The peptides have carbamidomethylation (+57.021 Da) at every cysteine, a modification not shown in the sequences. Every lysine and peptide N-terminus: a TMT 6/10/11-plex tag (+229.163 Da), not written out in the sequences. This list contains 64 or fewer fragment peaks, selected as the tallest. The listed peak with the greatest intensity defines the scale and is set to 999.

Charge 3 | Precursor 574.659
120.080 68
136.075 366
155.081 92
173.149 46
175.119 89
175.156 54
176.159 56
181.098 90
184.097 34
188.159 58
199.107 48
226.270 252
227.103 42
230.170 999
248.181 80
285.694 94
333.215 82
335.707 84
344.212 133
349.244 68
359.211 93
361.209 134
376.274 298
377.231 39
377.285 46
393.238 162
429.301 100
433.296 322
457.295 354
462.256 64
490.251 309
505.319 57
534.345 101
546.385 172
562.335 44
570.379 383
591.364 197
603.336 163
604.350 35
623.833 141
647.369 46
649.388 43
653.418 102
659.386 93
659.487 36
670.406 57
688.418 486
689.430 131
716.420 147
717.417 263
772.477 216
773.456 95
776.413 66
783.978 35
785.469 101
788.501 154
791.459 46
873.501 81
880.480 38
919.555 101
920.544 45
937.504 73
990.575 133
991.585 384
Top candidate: NILM(+15.99)YGPPGTGK
Certainty: 99%
Elemental formula: C72[13C]8H130N16[15N]2O21S
Monoisotopic mass: 1720.9588 Da
Intensity explained: 52%
From protein: ATPase family AAA domain-containing protein 3A (ATAD3A, Q9NVI7)
Location: 347-358
Precursor neutral mass: 1720.955 Da
Residues the ladder does not order: none
Interpreted peaks: 230.170 = intact tag, 688.418 = y5+, 570.379 = b3+, 136.075 = Imm-Y, 457.295 = b2+, 433.296 = y2+, 376.274 = y1+, 717.417 = b4+, 591.364 = y4+, 393.238 = y6++, 344.212 = b1+, 653.418 = b4-CH4SO+, 534.345 = y3+, 785.469 = y6+, 429.301 = a2+, 335.707 = y5-H2O++, 873.501 = b6-CH4SO+, 937.504 = b6+, 670.406 = y5-H2O+, 880.480 = b5+

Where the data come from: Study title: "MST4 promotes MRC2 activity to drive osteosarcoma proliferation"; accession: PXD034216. Sample: Homo sapiens. Experimental condition: strain: SaOS-2; material: osteosarcoma cells; tmt mix: MST4 overexpression and empty vector control, three replicates each. The proteins had been digested by trypsin. The fragmentation method was HCD, and the measurements were made on Orbitrap Fusion.